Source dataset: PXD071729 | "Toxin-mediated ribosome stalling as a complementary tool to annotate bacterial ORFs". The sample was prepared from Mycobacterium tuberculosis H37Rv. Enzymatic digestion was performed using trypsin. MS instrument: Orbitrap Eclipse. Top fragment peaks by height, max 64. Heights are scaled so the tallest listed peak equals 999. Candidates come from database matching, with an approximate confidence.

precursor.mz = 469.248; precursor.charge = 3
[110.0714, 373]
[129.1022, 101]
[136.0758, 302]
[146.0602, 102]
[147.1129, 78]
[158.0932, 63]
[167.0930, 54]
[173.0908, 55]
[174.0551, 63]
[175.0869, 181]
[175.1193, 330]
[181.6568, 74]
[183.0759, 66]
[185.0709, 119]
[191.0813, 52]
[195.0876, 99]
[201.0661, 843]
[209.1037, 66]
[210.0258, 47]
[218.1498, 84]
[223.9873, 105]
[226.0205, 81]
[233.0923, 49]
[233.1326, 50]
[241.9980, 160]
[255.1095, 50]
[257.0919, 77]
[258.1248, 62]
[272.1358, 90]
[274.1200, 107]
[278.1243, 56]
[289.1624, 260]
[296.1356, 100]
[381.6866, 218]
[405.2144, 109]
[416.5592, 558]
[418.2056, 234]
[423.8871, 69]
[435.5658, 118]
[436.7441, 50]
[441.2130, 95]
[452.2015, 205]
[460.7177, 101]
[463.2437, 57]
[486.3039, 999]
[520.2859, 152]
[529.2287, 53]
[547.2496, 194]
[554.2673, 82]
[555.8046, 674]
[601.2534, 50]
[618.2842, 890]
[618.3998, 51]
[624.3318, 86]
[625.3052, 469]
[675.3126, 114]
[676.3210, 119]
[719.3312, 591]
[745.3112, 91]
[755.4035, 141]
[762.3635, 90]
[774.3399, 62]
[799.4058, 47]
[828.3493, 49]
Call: TGHAQRPGDPTLR - high, 99%
Modifications: none | Chemical formula: C58H96N22O19 | Intensity explained: 36% | Bonds covered: 7 of 12 | Protein: Oxidative stress regulator AosR (aosR, P9WM25) | Species: Mycobacterium tuberculosis | Measured neutral mass: 1404.722 Da | Residues whose order the peaks leave open: Q5-R6, P7-D9, P10-L12
Fragment matches: 110.0714 [imm(H)], 158.0932 [y1-NH3], 175.0869 [b4-H2O^2], 175.1193 [y1], 278.1243 [b3-H2O], 296.1356 [b3], 416.5592 [y11^3], 435.5658 [y12^3], 460.7177 [b9^2], 463.2437 [precursor-H2O^3], 486.3039 [y4], 520.2859 [y9^2], 555.8046 [y10^2], 624.3318 [y11^2], 755.4035 [y7]